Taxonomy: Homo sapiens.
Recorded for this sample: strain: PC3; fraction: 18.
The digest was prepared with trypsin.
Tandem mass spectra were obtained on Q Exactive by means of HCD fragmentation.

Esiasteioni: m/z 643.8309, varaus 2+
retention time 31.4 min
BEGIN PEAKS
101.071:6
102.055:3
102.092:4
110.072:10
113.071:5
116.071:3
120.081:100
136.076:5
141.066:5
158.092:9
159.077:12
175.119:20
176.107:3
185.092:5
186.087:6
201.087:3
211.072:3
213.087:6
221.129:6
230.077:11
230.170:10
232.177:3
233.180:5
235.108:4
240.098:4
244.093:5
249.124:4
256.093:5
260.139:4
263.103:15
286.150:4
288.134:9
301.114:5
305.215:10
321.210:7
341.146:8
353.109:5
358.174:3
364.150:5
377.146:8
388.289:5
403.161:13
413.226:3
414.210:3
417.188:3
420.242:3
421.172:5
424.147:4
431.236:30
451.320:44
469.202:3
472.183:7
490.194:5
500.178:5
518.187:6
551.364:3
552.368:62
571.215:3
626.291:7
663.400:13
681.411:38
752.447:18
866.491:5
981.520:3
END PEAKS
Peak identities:
y1: 451.320
y2: 552.368
y3: 681.411
y4: 752.447
y5: 866.491
y6: 981.520
b2: 159.077
b4: 421.172
y3-18: 663.400
b2-18: 141.066
b3-18: 288.134
b4-18: 403.161
b5-17: 518.187
internal NA-28: 158.092
internal NA: 186.087
internal AE: 201.087
internal TF-28: 221.129
internal DN: 230.077
internal FD-28: 235.108
internal TF: 249.124
internal FD: 263.103
internal DNA: 301.114
internal TFD: 364.150
internal FDN: 377.146
immonium E: 102.055
immonium F: 120.081
tag ion: 305.215
Candidate sequences:
1) GTFDNAETK[TMTpro] 99%
Molecular formula: C49[13C]7H88N12[15N]2O20 | Calculated mass: 1285.6475 Da | Matched intensity: 66% | Bonds covered: 7 of 8 | Protein match: Cytoplasmic dynein 1 heavy chain 1 (DYNC1H1, Q14204) | Location: 1091-1099 | Order not fixed by the main ion series: G1-T2